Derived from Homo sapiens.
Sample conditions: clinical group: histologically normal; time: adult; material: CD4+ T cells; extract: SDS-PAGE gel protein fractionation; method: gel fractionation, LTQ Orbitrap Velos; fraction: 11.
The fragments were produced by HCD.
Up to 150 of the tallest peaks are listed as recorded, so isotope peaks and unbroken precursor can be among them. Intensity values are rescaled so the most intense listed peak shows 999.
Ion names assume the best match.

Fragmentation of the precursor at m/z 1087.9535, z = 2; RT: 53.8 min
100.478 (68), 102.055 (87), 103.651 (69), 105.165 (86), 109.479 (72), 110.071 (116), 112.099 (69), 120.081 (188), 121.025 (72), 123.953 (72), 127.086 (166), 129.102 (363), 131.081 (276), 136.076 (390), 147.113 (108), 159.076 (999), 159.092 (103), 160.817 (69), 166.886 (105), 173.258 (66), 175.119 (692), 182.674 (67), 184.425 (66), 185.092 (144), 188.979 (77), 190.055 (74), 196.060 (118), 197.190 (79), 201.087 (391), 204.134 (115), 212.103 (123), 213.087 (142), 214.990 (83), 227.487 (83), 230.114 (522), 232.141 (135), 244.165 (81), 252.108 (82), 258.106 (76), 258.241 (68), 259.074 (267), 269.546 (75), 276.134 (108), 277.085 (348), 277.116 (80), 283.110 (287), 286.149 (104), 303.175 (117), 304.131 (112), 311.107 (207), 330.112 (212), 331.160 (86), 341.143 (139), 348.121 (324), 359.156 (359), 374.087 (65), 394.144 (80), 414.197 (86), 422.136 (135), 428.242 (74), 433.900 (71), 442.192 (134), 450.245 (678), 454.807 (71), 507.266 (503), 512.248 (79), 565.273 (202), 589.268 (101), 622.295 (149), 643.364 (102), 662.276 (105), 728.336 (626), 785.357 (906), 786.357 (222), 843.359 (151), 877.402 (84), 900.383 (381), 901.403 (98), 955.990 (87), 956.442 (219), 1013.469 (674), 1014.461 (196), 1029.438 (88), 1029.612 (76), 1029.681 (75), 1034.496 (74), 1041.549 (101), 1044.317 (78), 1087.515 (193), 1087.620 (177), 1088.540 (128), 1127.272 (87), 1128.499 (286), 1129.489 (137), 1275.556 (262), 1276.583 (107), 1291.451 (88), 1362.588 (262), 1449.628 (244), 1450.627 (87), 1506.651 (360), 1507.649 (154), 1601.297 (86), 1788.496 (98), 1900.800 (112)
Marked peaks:
565.273  y4
622.295  y5 +G
785.357  y6 +Y
900.383  y7 +D
1013.469  y8 +L
1128.499  y9 +D
1275.556  y10 +F
1362.588  y11 +S
1449.628  y12 +S
1506.651  y13 +G
159.076  b2 +SA
230.114  b3 +A
359.156  b4 +E
212.103  b3-H2O
341.143  b4-H2O
442.192  b5-CH4SO
662.276  b7-CH4SO
131.081  a2
331.160  a4
330.112  internal-AEM[+15.9949]-H2O
348.121  internal-AEM[+15.9949]
102.055  E immonium
120.081  F immonium
136.076  Y immonium
786.357  y6 iso1
1450.627  y12 iso1
1507.649  y13 iso1
Peptide matches: {"SAAEM[+15.9949]YGSSFDLDYGFQRD": 0.99}
Elemental formula: C94H131N23O35S
Calculated mass: 2173.8899 Da
Mass error: +1.2 ppm
Bond coverage: 13 of 18